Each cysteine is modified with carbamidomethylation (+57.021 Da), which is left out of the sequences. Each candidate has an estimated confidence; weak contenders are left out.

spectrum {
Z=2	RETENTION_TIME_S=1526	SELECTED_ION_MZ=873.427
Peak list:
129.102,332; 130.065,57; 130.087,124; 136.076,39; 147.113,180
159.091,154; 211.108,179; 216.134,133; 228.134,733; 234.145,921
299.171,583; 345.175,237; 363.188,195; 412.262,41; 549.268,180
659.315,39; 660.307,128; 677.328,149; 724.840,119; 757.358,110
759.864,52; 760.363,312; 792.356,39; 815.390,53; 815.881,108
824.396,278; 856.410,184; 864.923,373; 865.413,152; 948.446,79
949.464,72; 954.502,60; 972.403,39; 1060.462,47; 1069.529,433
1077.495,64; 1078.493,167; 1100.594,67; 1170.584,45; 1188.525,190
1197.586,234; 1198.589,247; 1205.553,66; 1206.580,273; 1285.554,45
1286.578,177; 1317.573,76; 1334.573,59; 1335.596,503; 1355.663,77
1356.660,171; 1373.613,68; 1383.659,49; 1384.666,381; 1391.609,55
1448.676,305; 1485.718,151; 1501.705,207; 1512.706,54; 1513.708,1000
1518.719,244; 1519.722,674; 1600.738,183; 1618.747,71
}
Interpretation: VQALEQERDQWESK (99%)
Modifications: none; Formula: C74H116N22O27; Calculated mass: 1744.8380 Da; Explained intensity: 50%; Bond coverage: 11 of 13; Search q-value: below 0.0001; Source protein: Tropomyosin (SMACR_07536, A0A8S9A0W7); Protein's organism: Sordaria macrospora; Precursor neutral mass: 1744.839 Da
Peak identities:
129.102 → y1-H2O
130.087 → y1-NH3
147.113 → y1
159.091 → immonium W
211.108 → b2-NH3
216.134 → y2-H2O
228.134 → b2
234.145 → y2
299.171 → b3
345.175 → y3-H2O
363.188 → y3
549.268 → y4
659.315 → y5-H2O
677.328 → y5
759.864 → y12(2+)
792.356 → y6
948.446 → y7
954.502 → b8
1060.462 → y8-NH3
1069.529 → b9
1077.495 → y8
1188.525 → y9-NH3
1197.586 → b10
1198.589 → b10 iso1
1205.553 → y9
1317.573 → y10-NH3
1355.663 → a11
1383.659 → b11
1501.705 → y12-NH3
1512.706 → b12
1518.719 → y12

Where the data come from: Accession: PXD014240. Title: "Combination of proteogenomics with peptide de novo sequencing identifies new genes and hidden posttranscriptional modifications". Origin (species): Sordaria macrospora. Sample details: strain: R19027 (wild type); genotype: wild type; genome: PRJNA391581; material: mycelium; time: 7 days; medium: BMM liquid medium; method: trypsin digestion, pH 8. Digestion enzyme: trypsin.